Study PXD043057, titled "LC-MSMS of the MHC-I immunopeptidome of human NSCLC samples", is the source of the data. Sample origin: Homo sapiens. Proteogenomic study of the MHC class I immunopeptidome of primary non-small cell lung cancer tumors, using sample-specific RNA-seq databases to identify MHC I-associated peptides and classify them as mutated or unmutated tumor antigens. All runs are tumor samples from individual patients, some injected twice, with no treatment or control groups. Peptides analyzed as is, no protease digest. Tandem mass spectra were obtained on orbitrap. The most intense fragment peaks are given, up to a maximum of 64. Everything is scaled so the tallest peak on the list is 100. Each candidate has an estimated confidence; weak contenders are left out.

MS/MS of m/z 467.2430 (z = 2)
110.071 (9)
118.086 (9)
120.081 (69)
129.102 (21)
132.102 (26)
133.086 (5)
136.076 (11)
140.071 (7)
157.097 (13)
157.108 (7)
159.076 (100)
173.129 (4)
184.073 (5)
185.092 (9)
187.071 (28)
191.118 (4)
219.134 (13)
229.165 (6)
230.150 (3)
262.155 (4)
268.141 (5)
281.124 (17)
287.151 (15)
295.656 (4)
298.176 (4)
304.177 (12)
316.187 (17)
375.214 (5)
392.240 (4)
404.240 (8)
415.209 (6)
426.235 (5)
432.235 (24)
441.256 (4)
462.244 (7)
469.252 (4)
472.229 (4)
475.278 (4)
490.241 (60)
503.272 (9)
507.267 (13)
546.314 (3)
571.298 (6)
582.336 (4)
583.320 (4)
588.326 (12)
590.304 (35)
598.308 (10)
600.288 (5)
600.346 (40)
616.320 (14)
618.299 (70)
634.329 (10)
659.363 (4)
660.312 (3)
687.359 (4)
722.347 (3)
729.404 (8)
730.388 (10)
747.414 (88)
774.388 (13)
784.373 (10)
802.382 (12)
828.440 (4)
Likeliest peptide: DAFRQPSL (confidence 0.99)
Matched intensity: 74%
Protein: Mitogen-activated protein kinase kinase kinase 5 (MAP3K5, Q99683)
Residues: 158-165
Protein's organism: Homo sapiens
Neutral mass: 932.471 Da
Residues the ladder does not order: D1-A2
Explained peaks:
mz,ion
159.076,a2
747.414,y6
618.299,b5
120.081,imm. F
490.241,b4
600.346,y5
590.304,a5
187.071,b2
132.102,y1
432.235,internal FRQ
316.187,y3
219.134,y2
157.097,internal PS-CO
774.388,a7
802.382,b7
304.177,internal FR
730.388,y6-NH3
784.373,b7-H2O
503.272,internal AFRQ
185.092,internal PS
729.404,y6-H2O
462.244,a4
375.214,internal AFR
426.235,y4-H2O
600.288,b5-H2O
583.320,y5-NH3
469.252,internal RQPS
472.229,b4-H2O
582.336,y5-H2O
298.176,y3-H2O